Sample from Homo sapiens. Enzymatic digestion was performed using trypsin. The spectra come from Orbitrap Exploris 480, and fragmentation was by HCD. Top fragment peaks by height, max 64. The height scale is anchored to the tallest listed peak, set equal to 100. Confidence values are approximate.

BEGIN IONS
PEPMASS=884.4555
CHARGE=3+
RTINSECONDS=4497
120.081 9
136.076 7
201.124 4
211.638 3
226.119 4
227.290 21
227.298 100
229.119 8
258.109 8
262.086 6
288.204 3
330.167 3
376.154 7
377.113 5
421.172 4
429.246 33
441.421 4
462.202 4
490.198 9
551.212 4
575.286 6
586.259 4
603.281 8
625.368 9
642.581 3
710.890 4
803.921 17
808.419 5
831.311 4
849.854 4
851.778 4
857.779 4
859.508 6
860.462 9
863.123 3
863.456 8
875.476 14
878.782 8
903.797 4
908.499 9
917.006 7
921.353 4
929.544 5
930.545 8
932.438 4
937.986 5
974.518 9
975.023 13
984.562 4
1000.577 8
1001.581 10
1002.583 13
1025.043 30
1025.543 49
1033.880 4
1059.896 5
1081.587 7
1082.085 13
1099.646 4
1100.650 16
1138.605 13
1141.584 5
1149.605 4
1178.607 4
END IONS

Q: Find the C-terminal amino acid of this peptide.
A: It is lysine (K).

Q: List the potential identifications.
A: IDM(ox)NLTDLLGELQRDPWPVPQGK
Confidence: almost certain, 99%
Not ruled out: none in contention

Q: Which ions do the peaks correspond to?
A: 429.25 is y4; 625.37 is y6; 908.50 is y8; 710.89 is y12^2; 803.92 is y14^2; 860.46 is y15^2; 917.01 is y16^2; 974.52 is y17^2; 1025.04 is y18^2; 1081.59 is y19^2; 1138.61 is y20^2; 808.42 is y21^3; 229.12 is b2; 376.15 is b3; 490.20 is b4; 603.28 is b5; 932.44 is b8; 586.26 is b5-17; 201.12 is a2; 462.20 is a4; 575.29 is a5; 863.12 is parent-64^3; 878.78 is parent-17^3; 330.17 is int(LTD); 377.11 is int(DM(ox)N); 863.46 is parent-64^3 isotope; 975.02 is y17^2 isotope; 1025.54 is y18^2 isotope; 1082.09 is y19^2 isotope